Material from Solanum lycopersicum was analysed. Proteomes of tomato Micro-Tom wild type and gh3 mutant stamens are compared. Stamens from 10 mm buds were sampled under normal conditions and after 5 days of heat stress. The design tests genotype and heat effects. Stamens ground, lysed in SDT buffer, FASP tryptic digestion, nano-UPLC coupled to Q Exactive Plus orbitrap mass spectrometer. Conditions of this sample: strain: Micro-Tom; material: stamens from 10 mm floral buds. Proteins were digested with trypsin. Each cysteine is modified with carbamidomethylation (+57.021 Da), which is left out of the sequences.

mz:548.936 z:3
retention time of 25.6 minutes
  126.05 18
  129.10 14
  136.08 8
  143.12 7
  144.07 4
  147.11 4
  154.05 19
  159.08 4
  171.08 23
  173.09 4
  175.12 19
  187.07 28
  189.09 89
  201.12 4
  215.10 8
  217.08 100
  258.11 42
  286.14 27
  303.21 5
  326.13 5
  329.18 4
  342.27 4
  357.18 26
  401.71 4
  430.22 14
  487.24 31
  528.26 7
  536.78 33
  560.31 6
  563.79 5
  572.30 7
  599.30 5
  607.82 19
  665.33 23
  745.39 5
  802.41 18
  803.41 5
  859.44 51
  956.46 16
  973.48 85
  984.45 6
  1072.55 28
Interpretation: SEVDAAVNGGGQEQKR (confidence 99%)
Formula: C65H109N23O27
Calculated mass: 1643.7863 Da
Matched intensity: 85%
Bonds covered: 12 of 15
Source protein: Serine decarboxylase (LOC101262912, A0A3Q7G675)
Protein's organism: Solanum lycopersicum
Order taken from the database: S1-E2, G11-Q12, E13-Q14
Identified fragments: int DA-28 159.08; y1 175.12; int DA 187.07; a2 189.09; int VD 215.10; b2 217.08; int QE 258.11; int VDA 286.14; y2 303.21; int VDAA 357.18; y7(2+) 401.71; y8(2+) 430.22; y9(2+) 487.24; y10-17(2+) 528.26; y10(2+) 536.78; y4 560.31; y11-17(2+) 563.79; y11(2+) 572.30; y12-17(2+) 599.30; y12(2+) 607.82; y13(2+) 665.33; y6 745.39; y7 802.41; y8 859.44; y9-17 956.46; y9 973.48; y10 1072.55